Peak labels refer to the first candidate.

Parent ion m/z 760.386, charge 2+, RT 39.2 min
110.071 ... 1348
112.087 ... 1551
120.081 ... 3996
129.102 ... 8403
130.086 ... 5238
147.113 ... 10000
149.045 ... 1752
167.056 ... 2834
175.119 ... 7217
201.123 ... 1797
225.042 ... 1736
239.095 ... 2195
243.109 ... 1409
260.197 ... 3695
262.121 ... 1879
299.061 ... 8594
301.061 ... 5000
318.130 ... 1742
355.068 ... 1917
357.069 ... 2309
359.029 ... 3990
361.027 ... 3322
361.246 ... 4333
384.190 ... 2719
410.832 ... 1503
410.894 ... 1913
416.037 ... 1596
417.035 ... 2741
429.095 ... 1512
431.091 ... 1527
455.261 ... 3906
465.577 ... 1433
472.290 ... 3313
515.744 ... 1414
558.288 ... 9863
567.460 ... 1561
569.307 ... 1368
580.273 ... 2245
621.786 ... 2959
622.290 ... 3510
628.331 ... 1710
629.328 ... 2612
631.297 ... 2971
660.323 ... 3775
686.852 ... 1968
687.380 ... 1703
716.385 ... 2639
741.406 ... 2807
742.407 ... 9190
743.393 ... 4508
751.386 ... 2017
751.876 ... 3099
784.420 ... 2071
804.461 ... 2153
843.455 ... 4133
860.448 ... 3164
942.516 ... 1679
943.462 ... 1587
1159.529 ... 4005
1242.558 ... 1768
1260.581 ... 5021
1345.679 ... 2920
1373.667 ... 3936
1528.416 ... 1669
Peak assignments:
147.113  y(1)
260.197  y(2)
361.246  y(3)
860.448  y(7)
686.852  y(11)²⁺
262.121  b(2)
660.323  b(5)
943.462  b(7)
515.744  b(8)²⁺
1159.529  b(9)
580.273  b(9)²⁺
1260.581  b(10)
1373.667  b(11)
129.102  y(1)-H2O
130.086  y(1)-NH3
1242.558  b(10)-H2O
621.786  b(10)-H2O²⁺
622.290  b(10)-NH3²⁺
751.386  prec-H2O²⁺
751.876  prec-NH3²⁺
318.130  internal SET
112.087  imm(R-NH3)
120.081  imm(F)
What it could be:
- FNQNRPWSETIK, probability 99%
Modifications: none; Calculated monoisotopic mass: 1518.7579 Da; Intensity explained: 40%; Bonds covered: 8 of 11; Protein's organism: Mus musculus; Neutral mass: 1518.757 Da; Residues whose order the peaks leave open: Q3-R5, P6-W7

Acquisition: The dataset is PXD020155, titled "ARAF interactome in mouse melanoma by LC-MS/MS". Derived from Mus musculus. NP40 lysis; anti-ARAF immunoprecipitation with protein-A magnetic beads; on-bead trypsin/LysC digestion; C18 StageTip desalting; nanoLC on a 50 cm C18 column; Q Exactive HF-X, data-dependent top-20 HCD, label-free. The sample: strain: NRAS-mutated mouse melanoma cells; material: cultured melanoma cells; medium: HAM F-12 with 10% fetal bovine serum; extract: anti-ARAF immunoprecipitation, on-bead tryptic digest. Digested with trypsin. Fragmentation: HCD; instrument: Q Exactive HF-X.